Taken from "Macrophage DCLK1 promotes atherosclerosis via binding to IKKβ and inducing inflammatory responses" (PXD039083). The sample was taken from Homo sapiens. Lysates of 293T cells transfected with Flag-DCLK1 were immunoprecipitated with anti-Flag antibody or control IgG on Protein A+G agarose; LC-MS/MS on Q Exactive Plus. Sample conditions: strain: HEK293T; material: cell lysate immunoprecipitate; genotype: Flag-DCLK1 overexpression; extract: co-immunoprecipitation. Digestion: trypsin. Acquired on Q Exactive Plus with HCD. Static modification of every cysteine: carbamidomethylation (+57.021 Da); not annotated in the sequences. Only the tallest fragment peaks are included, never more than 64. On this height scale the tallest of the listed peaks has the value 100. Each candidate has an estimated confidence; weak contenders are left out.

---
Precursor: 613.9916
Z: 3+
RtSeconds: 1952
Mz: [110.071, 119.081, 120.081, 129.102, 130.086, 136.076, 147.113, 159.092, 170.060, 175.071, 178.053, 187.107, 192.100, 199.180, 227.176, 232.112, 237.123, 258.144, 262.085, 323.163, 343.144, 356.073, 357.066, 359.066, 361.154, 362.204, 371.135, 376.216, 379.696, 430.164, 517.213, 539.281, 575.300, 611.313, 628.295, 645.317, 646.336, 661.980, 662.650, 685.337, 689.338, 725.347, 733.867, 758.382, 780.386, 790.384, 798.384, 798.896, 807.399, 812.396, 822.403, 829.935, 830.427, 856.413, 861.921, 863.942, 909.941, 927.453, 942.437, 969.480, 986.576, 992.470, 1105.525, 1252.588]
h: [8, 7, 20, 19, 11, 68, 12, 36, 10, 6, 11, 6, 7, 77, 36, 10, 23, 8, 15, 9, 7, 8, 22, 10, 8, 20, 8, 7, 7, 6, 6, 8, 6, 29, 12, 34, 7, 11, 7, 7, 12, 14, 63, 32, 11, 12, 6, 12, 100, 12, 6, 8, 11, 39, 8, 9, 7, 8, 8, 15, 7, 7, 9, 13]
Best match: LIFPERIDPNPADSQK
Assignment confidence: secure, 99%
Alternative assignments: none close
PTMs: none | Formula: C82H130N22O26 | Monoisotopic mass: 1838.9527 Da | Matched intensity: 51% | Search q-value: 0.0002 | Source protein: TIP41-like protein (TIPRL, O75663) | Location: 252-267 | Species: Homo sapiens | Precursor neutral mass: 1838.953 Da
Peaks accounted for: y_14 2+ at 807.399, a_2 at 199.180, y_13 2+ at 733.867, y_8 at 856.413, b_2 at 227.176, y_6 at 645.317, internal PERID at 611.313, Imm-F at 120.081, y_3 at 362.204, y_1-H2O at 129.102, y_13-NH3 2+ at 725.347, y_6-NH3 at 628.295, y_14-NH3 2+ at 798.896, y_1 at 147.113, y_1-NH3 at 130.086, y_6 2+ at 323.163, y_15 2+ at 863.942, y_2-NH3 at 258.144, y_12 2+ at 685.337, y_14-H2O 2+ at 798.384